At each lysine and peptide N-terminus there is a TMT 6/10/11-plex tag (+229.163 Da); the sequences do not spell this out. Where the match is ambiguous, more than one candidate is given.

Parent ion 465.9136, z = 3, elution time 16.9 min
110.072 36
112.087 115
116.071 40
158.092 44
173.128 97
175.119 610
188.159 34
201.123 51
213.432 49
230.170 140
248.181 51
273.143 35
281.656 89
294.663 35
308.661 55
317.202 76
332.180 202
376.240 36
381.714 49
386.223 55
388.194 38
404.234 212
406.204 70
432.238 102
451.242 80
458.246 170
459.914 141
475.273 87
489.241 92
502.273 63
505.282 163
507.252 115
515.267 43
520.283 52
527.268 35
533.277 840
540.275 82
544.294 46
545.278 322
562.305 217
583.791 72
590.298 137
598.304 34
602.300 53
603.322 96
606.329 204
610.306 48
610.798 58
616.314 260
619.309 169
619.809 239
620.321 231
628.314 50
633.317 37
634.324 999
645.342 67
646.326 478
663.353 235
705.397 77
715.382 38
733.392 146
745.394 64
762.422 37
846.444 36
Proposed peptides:
- SSETVTSGSRR - 0.99
Modifications: only the fixed ones
Monoisotopic mass: 1394.7317 Da
Mass error: -9.1 ppm
Matched intensity: 77%
Cleavages seen: 8 of 10
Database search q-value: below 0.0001
Protein match: Protein phosphatase 1 regulatory subunit 3A (PPP1R3A, A0A5F5Q4B8)
Protein positions: 1010-1020
Measured neutral mass: 1394.719 Da
Fragment matches:
y1	175.119
y4	475.273
y5	562.305
y5(2+)	281.656
y6	663.353
y6(2+)	332.180
y7	762.422
y7(2+)	381.714
y8(2+)	432.238
y10(2+)	540.275
b1	317.202
b2	404.234
b3	533.277
b4	634.324
b5	733.392
y1-17	158.092
y4-17	458.246
y5-18	544.294
y5-17	545.278
y5-17(2+)	273.143
y6-18	645.342
y6-17	646.326
y7-17	745.394
y8-17	846.444
b2-18	386.223
b3-18	515.267
b4-18	616.314
b5-18	715.382
a2	376.240
a3	505.282
a4	606.329
a5	705.397
precursor-18(3+)	459.914
int TV-28	173.128
int TV	201.123
int SGSR	388.194
R-17 immonium	112.087
intact tag	230.170

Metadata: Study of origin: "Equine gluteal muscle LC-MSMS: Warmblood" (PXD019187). The sample was taken from Equus caballus. Sample details: strain: Warmblood; material: gluteus medius muscle; mixed groups: myofibrillar myopathy and control horses in one TMT10 set; extract: RIPA buffer protein extract, tryptic peptides. The digest was prepared with trypsin. The mass spectrometer used for acquisition was Q Exactive HF.